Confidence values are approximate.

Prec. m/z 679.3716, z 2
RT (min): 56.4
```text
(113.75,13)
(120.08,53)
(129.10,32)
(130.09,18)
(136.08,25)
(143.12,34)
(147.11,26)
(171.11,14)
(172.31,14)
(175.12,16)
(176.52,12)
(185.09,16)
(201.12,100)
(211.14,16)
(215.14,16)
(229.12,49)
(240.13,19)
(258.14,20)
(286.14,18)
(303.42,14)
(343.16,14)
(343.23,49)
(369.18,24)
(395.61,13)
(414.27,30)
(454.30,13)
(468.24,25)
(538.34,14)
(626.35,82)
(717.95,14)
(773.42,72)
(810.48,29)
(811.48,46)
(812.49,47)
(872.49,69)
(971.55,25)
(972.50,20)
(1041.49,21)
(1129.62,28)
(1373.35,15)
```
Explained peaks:
m/z 147.11: y1
m/z 343.23: y3
m/z 414.27: y4
m/z 626.35: y6
m/z 773.42: y7
m/z 872.49: y8
m/z 971.55: y9
m/z 1129.62: y11
m/z 229.12: b2
m/z 286.14: b3
m/z 129.10: y1-H2O
m/z 130.09: y1-NH3
m/z 369.18: b4-H2O
m/z 468.24: b5-H2O
m/z 201.12: a2
m/z 258.14: a3
m/z 143.12: internal IG-CO
m/z 171.11: internal IG
m/z 120.08: F immonium
Leading candidate: DIGTVVFPDAPVK, almost certain
Modified residues: none | Chemical formula: C63H100N14O19 | Theoretical neutral mass: 1356.7289 Da | Precursor mass error: -0.2 ppm | Intensity explained: 65% | Backbone bonds with an ion: 9 of 12 | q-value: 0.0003 | Protein match: Cytidylate kinase (cmk, P9WPA9) | Residues: 134-146 | Observed mass: 1356.729 Da | Order not fixed by the main ion series: D1-I2, P8-D9, P11-V12

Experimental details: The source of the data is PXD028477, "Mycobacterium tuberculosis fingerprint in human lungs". Species in the dataset: Homo sapiens and Mycobacterium tuberculosis H37Rv. Proof-of-concept study testing whether pulmonary tuberculosis can be diagnosed from exhaled breath condensate (EBC) by detecting Mycobacterium tuberculosis lipids, lipoarabinomannan and proteins. Label-free proteomics compared individual EBCs from smear-positive adult TB patients and culture- or smear-positive children with healthy adults, healthy children and adults with bacterial pneumonia, and followed some children during anti-TB treatment. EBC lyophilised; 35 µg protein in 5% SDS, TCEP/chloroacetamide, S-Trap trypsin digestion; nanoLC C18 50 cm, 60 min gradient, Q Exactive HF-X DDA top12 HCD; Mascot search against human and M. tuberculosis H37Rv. Sample conditions: material: exhaled breath condensate; extract: total protein, trypsin digest. Enzymatic digestion was performed using trypsin. MS instrument: Q Exactive HF-X.